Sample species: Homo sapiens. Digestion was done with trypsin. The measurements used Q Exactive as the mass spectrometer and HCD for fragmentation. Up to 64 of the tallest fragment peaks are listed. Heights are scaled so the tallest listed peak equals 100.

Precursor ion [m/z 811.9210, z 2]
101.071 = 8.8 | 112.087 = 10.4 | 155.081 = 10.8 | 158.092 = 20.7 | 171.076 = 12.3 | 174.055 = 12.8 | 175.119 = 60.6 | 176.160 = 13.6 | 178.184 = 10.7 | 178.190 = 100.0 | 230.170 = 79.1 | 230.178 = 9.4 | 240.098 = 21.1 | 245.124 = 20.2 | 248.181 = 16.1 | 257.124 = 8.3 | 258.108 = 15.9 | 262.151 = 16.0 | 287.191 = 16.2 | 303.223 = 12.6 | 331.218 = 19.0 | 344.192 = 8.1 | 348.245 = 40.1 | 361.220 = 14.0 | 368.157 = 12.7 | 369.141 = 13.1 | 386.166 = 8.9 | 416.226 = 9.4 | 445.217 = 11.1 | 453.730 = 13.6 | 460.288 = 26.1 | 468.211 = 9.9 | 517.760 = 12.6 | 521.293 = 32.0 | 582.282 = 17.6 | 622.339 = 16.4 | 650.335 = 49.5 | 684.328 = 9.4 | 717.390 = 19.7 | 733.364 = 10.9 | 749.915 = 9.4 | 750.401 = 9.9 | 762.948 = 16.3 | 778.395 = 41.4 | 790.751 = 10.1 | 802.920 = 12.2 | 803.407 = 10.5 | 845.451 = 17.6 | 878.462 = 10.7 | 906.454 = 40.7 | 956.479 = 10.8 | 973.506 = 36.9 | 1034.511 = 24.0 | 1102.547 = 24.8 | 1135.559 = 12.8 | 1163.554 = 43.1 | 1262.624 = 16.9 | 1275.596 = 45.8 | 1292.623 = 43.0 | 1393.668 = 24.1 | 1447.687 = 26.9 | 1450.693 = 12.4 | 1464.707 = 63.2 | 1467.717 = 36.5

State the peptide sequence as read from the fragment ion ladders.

Taking the precursor at m/z 811.9210 with its charge of 2+, we get a neutral mass of 1621.827 Da.

y series, read from the C-terminus, starting from water plus a proton (19.018):
y1 175.119: +156.101 = R
y2 262.151: +87.032 = S
y3 361.220: +99.069 = V
y4 460.288: +99.068 = V
y6 717.390: +257.102 = a mass that would fit A + W, or C(+57.02) + P, or E + Q
y7 845.451: +128.061 = Q
y8 973.506: +128.055 = Q
y9 1102.547: +129.041 = E
y10 1292.623: +190.076 = W(+3.99)
Last y -> MH+ (whole peptide): 330.21 = T with the terminal +229.16

b ladder, starting at 1.007 for a proton, read from the N-terminus:
b1 331.218: +330.211 = T with the terminal +229.16
b2 521.293: +190.075 = W(+3.99)
b3 650.335: +129.042 = E
b4 778.395: +128.060 = Q
b5 906.454: +128.059 = Q
b6 1034.511: +128.057 = Q
b7 1163.554: +129.043 = E
b8 1262.624: +99.070 = V
Beyond the last b ion, up to the whole peptide (MH+, less water): 342.20 = a mass that would fit R + W

Spectrum assigned to [TMT6plex]-TW[Trp->Kynurenin]EQQQEVVSR (calc. 1621.826 Da).

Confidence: highly likely, 90%
Peaks accounted for:
m/z 175.119: y1
m/z 262.151: y2
m/z 361.220: y3
m/z 460.288: y4
m/z 717.390: y6
m/z 845.451: y7
m/z 973.506: y8
m/z 1102.547: y9
m/z 1292.623: y10
m/z 331.218: b1
m/z 521.293: b2
m/z 650.335: b3
m/z 778.395: b4
m/z 906.454: b5
m/z 1034.511: b6
m/z 1163.554: b7
m/z 1262.624: b8
m/z 158.092: y1-17
m/z 245.124: y2-17
m/z 344.192: y3-17
m/z 956.479: y8-17
m/z 1275.596: y10-17
m/z 303.223: a1
m/z 622.339: a3
m/z 750.401: a4
m/z 878.462: a5
m/z 1135.559: a7
m/z 802.920: parent-18^2
m/z 803.407: parent-17^2
m/z 240.098: int(EQ-18)
m/z 257.124: int(QQ)
m/z 258.108: int(EQ)
m/z 368.157: int(EQQ-18)
m/z 386.166: int(EQQ)
m/z 101.071: Imm-Q
m/z 112.087: Imm-R-17
m/z 230.170: whole tag